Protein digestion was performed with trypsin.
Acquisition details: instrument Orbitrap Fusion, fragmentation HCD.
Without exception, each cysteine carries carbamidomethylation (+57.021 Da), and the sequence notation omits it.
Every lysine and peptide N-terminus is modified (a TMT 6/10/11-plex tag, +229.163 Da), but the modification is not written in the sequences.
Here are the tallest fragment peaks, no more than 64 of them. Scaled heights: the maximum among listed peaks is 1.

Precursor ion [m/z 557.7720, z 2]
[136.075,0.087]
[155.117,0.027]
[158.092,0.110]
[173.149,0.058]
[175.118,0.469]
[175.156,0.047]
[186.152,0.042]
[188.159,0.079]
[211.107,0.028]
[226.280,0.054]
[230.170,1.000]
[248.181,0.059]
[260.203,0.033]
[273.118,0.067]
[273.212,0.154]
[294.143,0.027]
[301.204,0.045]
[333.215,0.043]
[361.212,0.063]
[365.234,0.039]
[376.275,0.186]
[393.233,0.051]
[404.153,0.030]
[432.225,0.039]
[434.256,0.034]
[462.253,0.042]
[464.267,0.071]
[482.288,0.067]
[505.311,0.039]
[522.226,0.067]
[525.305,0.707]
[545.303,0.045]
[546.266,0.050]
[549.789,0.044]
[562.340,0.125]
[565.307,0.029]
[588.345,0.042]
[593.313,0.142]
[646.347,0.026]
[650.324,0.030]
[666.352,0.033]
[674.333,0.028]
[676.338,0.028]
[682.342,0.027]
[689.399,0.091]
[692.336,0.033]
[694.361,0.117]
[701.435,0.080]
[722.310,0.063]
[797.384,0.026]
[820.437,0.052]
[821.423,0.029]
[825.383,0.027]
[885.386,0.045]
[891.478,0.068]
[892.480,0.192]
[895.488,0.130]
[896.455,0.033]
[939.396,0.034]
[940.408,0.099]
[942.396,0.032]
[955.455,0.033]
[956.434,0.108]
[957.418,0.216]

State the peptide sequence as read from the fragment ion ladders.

In neutral form, the 2+ precursor at m/z 557.7720 has a mass of 1113.529 Da.

y series, C-terminal residue first, counted from water plus a proton (19.018):
y1 175.118: +156.100 = R
y(n) 522.226: +347.108 = a gap, left open
y(n) 722.310: +200.084 = a gap that may be A + E (this step gives no order)
Mass difference, last y ion to MH+: 392.23 = Y with the terminal +229.16

Series: b; read from: N-terminus; start: a proton (1.007):
b1 393.233: +392.226 = Y with the terminal +229.16
b2 464.267: +71.034 = A
b3 593.313: +129.046 = E
b4 694.361: +101.048 = T
From the final b ion to the full peptide (MH+, water subtracted): 402.17 = a gap, left open

b 694.361 plus y 175.118 differs from the neutral mass plus two protons by 246.07 = a gap that may be D + M (this step gives no order)

What the steps support is YAET[246.07]R; they leave the rest open.

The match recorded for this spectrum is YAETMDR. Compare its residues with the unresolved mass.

246.07 Da is MD, whose residues add up to 246.067.
Calculated mass 1113.533 Da; observed 1113.529 Da.

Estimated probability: 0.95
Identified fragments: 136.075 immonium Y | 158.092 y1-NH3 | 175.118 y1 | 230.170 whole tag | 273.118 y2-NH3 | 365.234 a1 | 393.233 b1 | 404.153 y3-NH3 | 464.267 b2 | 522.226 y4 | 593.313 b3 | 676.338 b4-H2O | 694.361 b4 | 722.310 y6